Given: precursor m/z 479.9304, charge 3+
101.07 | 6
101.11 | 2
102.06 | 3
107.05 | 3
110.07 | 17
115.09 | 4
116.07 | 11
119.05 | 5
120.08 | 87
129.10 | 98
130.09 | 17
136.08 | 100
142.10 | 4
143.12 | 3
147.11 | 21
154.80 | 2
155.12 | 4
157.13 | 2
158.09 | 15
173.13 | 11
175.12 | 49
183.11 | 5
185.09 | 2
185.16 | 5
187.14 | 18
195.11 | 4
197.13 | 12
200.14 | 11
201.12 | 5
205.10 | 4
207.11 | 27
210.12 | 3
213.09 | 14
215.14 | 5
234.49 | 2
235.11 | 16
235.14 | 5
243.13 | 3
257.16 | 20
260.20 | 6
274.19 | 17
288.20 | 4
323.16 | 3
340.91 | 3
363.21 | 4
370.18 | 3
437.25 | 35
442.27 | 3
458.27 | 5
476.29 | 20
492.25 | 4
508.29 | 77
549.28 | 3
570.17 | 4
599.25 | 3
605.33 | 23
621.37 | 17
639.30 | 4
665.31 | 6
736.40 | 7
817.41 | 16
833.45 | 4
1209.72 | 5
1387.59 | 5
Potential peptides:
1) YAKIEPDIAYVR - 99%
Modifications: none
Calculated monoisotopic mass: 1436.7664 Da
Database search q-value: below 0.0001
Residues the ladder does not order: Y1-A2
Marked peaks: 175.12 = y1; 274.19 = y2; 437.25 = y3; 508.29 = y4; 621.37 = y5; 736.40 = y6; 833.45 = y7; 235.11 = b2; 363.21 = b3; 476.29 = b4; 605.33 = b5; 817.41 = b7; 158.09 = y1-NH3; 257.16 = y2-NH3; 458.27 = b4-H2O; 207.11 = a2; 185.09 = internal PD-CO; 200.14 = internal AK; 213.09 = internal PD; 215.14 = internal IE-CO; 243.13 = internal IE; 442.27 = internal AKIE; 101.11 = immonium K; 102.06 = immonium E; 136.08 = immonium Y

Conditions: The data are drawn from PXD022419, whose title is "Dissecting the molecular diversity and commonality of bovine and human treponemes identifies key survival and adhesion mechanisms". Sample details: material: cell pellet. Digestion was done with trypsin. The experiment used Q Exactive as its mass spectrometer.